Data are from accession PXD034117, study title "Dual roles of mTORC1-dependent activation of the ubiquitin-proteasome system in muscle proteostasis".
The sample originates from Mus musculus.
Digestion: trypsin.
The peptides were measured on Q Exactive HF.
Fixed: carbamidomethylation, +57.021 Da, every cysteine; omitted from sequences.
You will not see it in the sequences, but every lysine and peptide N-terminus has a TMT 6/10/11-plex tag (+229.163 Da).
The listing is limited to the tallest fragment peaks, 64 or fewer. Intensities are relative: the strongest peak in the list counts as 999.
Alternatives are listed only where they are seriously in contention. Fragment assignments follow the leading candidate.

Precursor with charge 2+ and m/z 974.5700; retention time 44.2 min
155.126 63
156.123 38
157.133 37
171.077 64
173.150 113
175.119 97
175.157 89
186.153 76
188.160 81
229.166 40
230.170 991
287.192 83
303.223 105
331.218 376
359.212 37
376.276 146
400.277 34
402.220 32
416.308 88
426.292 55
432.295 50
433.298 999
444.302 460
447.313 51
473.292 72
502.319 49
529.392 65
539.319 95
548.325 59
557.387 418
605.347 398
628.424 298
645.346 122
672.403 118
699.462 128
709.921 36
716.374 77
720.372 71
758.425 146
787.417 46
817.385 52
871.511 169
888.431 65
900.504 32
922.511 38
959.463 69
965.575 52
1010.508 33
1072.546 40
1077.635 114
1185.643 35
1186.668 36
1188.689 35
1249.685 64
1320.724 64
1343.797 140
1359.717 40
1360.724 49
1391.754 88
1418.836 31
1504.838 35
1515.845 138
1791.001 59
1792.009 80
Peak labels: 376.276 (y1 +K); 433.298 (y2 +G); 548.325 (y3 +D); 605.347 (y4 +G); 720.372 (y5 +D); 1077.635 (y6 +K); 539.319 (y6++); 1249.685 (y8 +GD); 1320.724 (y9 +A); 1391.754 (y10 +A); 1504.838 (y11 +L); 331.218 (b1 +T); 444.302 (b2 +L); 557.387 (b3 +L); 628.424 (b4 +A); 699.462 (b5 +A); 871.511 (b7 +GD); 1343.797 (b9 +KD); 672.403 (b9++); 1515.845 (b11 +GD); 758.425 (b11++); 426.292 (b2-H2O); 303.223 (a1); 416.308 (a2); 529.392 (a3); 473.292 (int. DK); 645.346 (int. GDKD); 230.170 (cleaved tag)
First choice: TLLAAGDKDGDGK, almost certain
Mods: only the fixed ones
Formula: C76[13C]12H149N18[15N]3O27
Calculated monoisotopic mass: 1947.1245 Da
Precursor mass error: +0.5 ppm
Explained intensity: 76%
Backbone bonds with an ion: 11 of 12
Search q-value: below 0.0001
Measured neutral mass: 1947.125 Da